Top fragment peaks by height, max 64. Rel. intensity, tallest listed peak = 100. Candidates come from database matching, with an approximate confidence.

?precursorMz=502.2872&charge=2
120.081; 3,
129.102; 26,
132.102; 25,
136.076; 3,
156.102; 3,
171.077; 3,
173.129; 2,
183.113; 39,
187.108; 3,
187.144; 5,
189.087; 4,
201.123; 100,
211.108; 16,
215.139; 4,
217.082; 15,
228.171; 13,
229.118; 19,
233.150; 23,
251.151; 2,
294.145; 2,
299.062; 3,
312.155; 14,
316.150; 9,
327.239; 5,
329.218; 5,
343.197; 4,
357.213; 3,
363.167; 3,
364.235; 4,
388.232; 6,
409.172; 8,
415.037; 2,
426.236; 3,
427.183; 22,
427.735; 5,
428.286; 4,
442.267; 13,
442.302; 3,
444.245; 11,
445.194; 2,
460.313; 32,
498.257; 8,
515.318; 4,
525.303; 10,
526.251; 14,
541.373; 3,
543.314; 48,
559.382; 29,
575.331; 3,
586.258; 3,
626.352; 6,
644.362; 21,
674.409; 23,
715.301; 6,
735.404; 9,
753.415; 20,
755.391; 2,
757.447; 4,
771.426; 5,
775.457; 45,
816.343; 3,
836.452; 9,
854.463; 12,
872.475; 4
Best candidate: EVTDVKVTI, 0.99
Matched intensity: 67%
Backbone bonds with an ion: 6 of 8
Taxon: Homo sapiens
Stretches of unproven order: E1-V2, K6-V7
Annotation:
y1	132.102
TD-CO internal	189.087
a2	201.123
b2-H2O	211.108
y2-H2O	215.139
TD internal	217.082
VK internal	228.171
b2	229.118
y2	233.150
b3-H2O	312.155
VTD internal	316.150
VKV internal	327.239
KVT internal	329.218
DVK internal	343.197
y7 2+	388.232
b4-H2O	427.183
b8-H2O 2+	427.735
VKVT internal	428.286
DVKV internal	442.267
y4-H2O	442.302
TDVK internal	444.245
b4	445.194
y4	460.313
b5-H2O	526.251
y5-H2O	541.373
y5	559.382
y6	674.409
b7-H2O	753.415
y7-H2O	757.447
b7	771.426
y7	775.457
b8-H2O	854.463
b8	872.475

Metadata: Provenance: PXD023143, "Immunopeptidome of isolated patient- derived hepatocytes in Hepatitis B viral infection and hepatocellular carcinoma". The sample is from Homo sapiens. Sample details: extract: HLA-I bound peptides (immunoprecipitation). No digest: the peptides were measured without adding a protease. Spectra were recorded on Orbitrap Fusion Lumos using HCD fragmentation.